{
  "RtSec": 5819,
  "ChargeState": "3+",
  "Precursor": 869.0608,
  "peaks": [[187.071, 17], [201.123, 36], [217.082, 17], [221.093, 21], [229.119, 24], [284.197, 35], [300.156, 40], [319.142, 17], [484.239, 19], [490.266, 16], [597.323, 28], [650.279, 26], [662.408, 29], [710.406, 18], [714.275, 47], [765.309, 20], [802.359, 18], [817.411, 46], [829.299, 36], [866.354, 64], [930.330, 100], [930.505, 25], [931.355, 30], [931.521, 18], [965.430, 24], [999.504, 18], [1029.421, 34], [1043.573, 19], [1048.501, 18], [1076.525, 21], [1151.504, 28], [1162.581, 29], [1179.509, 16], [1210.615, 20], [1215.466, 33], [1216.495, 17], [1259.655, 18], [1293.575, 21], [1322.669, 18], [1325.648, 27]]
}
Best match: YGLPDSLAILSEMGEVTDGM[+15.9949]M[+15.9949]DTK - 90%
PTMs: oxidation on M20 and oxidation on M21; Chemical formula: C109H177N25O42S3; Intensity explained: 42%; Cleavages seen: 9 of 23; Stretches of unproven order: Y1-G2, L3-A8, S11-E12, G14-E15, V16-T17, G19-K24
Fragment annotation: b2 = 221.093, int(PDSLA) = 484.239, int(PDSLAI) = 597.323, y6-CH4SO = 650.279, y6 = 714.275, y7-CH4SO = 765.309, b8 = 817.411, y7 = 829.299, y8-CH4SO = 866.354, b9 = 930.505, y9-CH4SO = 965.430, y9 = 1029.421, b10 = 1043.573, y11 = 1215.466, b12 = 1259.655

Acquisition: Organism: Homo sapiens. The study examines how H3.3K27M oncohistones drive CREB5/ID1 expression to sustain stem-like states in diffuse intrinsic pontine glioma (DIPG) cells, and how CREB5 works with the chromatin remodeler BRG1. This dataset is an anti-Flag immunoprecipitation mass spectrometry experiment in DIPG cells, comparing a Flag-tagged bait with an empty vector control. Protease: trypsin. The instrument was Q Exactive HF, and the fragmentation method was HCD.